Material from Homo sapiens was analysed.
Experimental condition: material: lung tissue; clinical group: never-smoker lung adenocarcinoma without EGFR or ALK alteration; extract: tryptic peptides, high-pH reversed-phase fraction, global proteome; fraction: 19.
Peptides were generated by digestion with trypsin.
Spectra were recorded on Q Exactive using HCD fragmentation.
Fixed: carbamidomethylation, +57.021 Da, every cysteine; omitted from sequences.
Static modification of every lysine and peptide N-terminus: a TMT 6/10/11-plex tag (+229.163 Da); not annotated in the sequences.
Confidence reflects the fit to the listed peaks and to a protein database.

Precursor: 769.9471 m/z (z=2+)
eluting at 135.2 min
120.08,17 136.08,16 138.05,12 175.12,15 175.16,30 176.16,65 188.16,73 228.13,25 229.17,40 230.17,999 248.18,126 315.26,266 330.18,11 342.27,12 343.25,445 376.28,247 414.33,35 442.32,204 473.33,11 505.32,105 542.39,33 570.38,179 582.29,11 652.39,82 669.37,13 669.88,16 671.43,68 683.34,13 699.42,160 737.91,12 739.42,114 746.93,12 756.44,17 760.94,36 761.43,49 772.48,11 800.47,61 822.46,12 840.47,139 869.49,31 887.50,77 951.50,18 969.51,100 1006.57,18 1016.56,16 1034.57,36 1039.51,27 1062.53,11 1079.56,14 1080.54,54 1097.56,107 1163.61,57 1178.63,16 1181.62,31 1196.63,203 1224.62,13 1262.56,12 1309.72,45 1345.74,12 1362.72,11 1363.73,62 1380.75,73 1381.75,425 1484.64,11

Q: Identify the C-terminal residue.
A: Lysine (K)

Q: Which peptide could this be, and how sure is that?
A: IVQETSFEK (99%)

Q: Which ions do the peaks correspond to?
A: 376.28 (y1), 505.32 (y2), 652.39 (y3), 739.42 (y4), 840.47 (y5), 969.51 (y6), 1097.56 (y7), 1196.63 (y8), 343.25 (b1), 442.32 (b2), 570.38 (b3), 699.42 (b4), 800.47 (b5), 887.50 (b6), 1034.57 (b7), 1163.61 (b8), 822.46 (y5-H2O), 951.50 (y6-H2O), 1079.56 (y7-H2O), 1080.54 (y7-NH3), 1178.63 (y8-H2O), 869.49 (b6-H2O), 1016.56 (b7-H2O), 315.26 (a1), 414.33 (a2), 542.39 (a3), 671.43 (a4), 772.48 (a5), 1006.57 (a7), 760.94 (precursor-H2O++), 761.43 (precursor-NH3++), 228.13 (int VQ), 120.08 (immonium F), 230.17 (tag ion)

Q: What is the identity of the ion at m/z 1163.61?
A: m/z 1163.61: b8, the first 8 residues (IVQETSFE), charge 1+.